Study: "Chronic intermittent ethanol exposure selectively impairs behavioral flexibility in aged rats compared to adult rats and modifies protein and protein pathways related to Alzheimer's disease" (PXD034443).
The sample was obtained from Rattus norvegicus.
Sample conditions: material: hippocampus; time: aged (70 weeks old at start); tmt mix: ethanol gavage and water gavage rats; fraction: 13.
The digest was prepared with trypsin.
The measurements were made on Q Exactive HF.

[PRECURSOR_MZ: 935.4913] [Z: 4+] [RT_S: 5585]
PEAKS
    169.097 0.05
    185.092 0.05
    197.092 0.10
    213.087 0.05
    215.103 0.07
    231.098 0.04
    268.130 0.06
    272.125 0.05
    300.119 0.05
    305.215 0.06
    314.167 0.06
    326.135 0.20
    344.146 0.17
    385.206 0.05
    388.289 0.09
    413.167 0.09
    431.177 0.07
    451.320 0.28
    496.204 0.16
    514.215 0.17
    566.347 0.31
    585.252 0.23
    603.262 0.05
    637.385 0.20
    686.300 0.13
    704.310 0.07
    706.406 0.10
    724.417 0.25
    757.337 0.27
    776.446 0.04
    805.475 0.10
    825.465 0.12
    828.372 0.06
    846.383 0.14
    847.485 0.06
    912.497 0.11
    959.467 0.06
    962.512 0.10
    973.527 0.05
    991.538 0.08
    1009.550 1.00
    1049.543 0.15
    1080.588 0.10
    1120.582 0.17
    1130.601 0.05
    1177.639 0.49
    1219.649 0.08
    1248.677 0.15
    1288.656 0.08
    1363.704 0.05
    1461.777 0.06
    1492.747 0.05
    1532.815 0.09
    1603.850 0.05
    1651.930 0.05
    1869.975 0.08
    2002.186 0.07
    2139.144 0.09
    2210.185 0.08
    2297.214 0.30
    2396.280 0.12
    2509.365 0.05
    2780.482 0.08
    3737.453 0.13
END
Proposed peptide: [Acetyl]-ATESTATAAIAAELVSADK[TMTpro]VEDAPAPSTSADK[TMTpro] 99%
Backbone bonds with an ion: 24 of 31
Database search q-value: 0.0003
Protein: Nuclear autoantigenic sperm protein (Nasp, Q66HD3)
Position in protein: 2-33
Organism: Rattus norvegicus
Neutral mass: 3737.936 Da
Stretches of unproven order: A1-T2, T5-A6, A11-E13, D18-V20
Fragment ions: internal AP = 169.097, internal PS = 185.092, b2-H2O = 197.092, internal TE-H2O = 213.087, b2 = 215.103, internal TE = 231.098, internal AAE = 272.125, cleaved tag = 305.215, b3-H2O = 326.135, b3 = 344.146, internal IAAE = 385.206, b4-H2O = 413.167, b4 = 431.177, y1 = 451.320, b5-H2O = 514.215, y2 = 566.347, b6-H2O = 585.252, b6 = 603.262, y3 = 637.385, b7-H2O = 686.300, b7 = 704.310, y4-H2O = 706.406, y4 = 724.417, b8-H2O = 757.337, internal DK[TMTpro]VE = 776.446, y5 = 825.465, b9-H2O = 828.372, b9 = 846.383, y6 = 912.497, b10 = 959.467, y7-H2O = 991.538, y7 = 1009.550, y8 = 1080.588, y9 = 1177.639, y10 = 1248.677, y11 = 1363.704, y12 = 1492.747, precursor²⁺ = 1869.975, y15 = 2139.144, y16 = 2210.185, y17 = 2297.214, y18 = 2396.280, y19 = 2509.365, y22 = 2780.482